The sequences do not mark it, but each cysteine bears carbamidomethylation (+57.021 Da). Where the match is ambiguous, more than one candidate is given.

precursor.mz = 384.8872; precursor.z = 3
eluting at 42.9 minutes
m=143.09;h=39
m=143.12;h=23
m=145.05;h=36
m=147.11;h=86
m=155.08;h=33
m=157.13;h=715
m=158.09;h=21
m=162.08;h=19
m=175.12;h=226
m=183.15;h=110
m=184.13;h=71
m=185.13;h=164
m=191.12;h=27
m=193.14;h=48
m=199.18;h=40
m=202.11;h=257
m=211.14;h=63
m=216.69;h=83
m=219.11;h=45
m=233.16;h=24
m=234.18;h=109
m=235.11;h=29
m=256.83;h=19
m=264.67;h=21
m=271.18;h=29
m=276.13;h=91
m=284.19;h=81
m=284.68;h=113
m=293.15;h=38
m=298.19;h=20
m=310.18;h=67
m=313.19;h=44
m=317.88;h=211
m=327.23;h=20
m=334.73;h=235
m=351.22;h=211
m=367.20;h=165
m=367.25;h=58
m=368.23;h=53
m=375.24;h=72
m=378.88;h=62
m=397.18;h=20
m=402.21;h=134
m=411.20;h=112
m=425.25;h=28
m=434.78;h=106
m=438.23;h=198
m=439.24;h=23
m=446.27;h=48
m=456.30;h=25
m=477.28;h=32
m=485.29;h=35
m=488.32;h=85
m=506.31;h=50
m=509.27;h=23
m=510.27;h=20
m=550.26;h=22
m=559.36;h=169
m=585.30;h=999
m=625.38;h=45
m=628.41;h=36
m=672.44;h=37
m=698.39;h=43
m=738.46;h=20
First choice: QASQLHISIR [90%]
PTMs: none
Molecular formula: C49H85N17O15
Calculated monoisotopic mass: 1151.6411 Da
Explained intensity: 11%
Bonds covered: 6 of 9
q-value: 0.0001
Observed mass: 1151.640 Da
Order not shown by the fragments: Q1-A2, S3-Q4, S8-I9
Fragment assignments:
- y1-17, 158.09
- y1, 175.12
- y2-17, 271.18
- y5(2+), 313.19
- y3, 375.24
- prec-18(3+), 378.88
- b4-18, 397.18
- y7-17(2+), 425.25
- y8(2+), 477.28
- y4, 488.32
- b5-18, 510.27
- y5, 625.38
- y6, 738.46
Probably co-isolated: AIFAGYK, charge 2, m/z 385.22; its peaks: y1 147.11, b2 185.13, y2 310.18, y3 367.20, y4 438.23, y5 585.30, y6 698.39

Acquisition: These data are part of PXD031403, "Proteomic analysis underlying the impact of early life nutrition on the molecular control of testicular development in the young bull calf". The sample was sourced from Bos taurus. Sample details: material: testes parenchyma. Cleaved with trypsin. Spectra from Q Exactive, fragmentation method HCD.